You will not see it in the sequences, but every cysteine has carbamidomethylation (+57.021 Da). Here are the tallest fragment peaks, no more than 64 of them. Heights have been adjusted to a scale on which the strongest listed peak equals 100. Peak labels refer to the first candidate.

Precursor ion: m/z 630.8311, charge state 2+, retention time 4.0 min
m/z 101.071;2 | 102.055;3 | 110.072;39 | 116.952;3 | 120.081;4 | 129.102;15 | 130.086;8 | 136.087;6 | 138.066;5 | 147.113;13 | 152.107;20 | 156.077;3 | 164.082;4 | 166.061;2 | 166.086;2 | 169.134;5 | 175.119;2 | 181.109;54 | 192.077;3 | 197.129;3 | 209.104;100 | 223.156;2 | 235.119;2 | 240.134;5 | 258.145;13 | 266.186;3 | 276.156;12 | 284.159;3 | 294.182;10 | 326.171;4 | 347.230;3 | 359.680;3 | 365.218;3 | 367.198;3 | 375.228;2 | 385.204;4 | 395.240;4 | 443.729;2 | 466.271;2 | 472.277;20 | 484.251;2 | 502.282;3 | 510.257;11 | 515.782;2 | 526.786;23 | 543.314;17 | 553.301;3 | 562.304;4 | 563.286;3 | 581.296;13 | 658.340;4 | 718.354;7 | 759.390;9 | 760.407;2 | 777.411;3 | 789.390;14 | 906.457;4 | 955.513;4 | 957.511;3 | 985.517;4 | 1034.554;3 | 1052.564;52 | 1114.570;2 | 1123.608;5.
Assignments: 147.113: y1, 276.156: y2, 375.228: y3, 472.277: y4, 543.314: y5, 658.340: y6, 759.390: y7, 955.513: y8, 1052.564: y9, 526.786: y9++, 1123.608: y10, 562.304: y10++, 209.104: b2, 502.282: b4, 718.354: b6, 359.680: b6++, 789.390: b7, 443.729: b8++, 985.517: b9, 129.102: y1-H2O, 130.086: y1-NH3, 258.145: y2-H2O, 1034.554: y9-H2O, 553.301: y10-H2O++, 484.251: b9-H2O++, 181.109: a2, 957.511: a9, 169.134: internal PV-CO, 197.129: internal PV, 266.186: internal PK(cr)-CO, 294.182: internal PK(cr), 326.171: internal PVE, 365.218: internal APK(cr), 510.257: internal PK(cr)TD, 581.296: internal PK(cr)TDA, 102.055: imm(E), 110.072: imm(H)
First choice: HAPK(cr)TDAPVEK, probability 0.99
PTMs: crotonylation on K4
Monoisotopic mass: 1259.6510 Da
Precursor error: -2.7 ppm
Matched intensity: 83%
Species: Escherichia coli
Neutral mass: 1259.648 Da
Order not fixed by the main ion series: none

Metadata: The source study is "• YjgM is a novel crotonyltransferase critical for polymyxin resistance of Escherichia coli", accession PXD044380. Taxon: Escherichia coli. Recorded for this sample: material: whole-cell protein; genotype: wild type; extract: crotonyl-lysine peptide enrichment. Digestion protease: trypsin. Instrument: Q Exactive; fragmentation: HCD.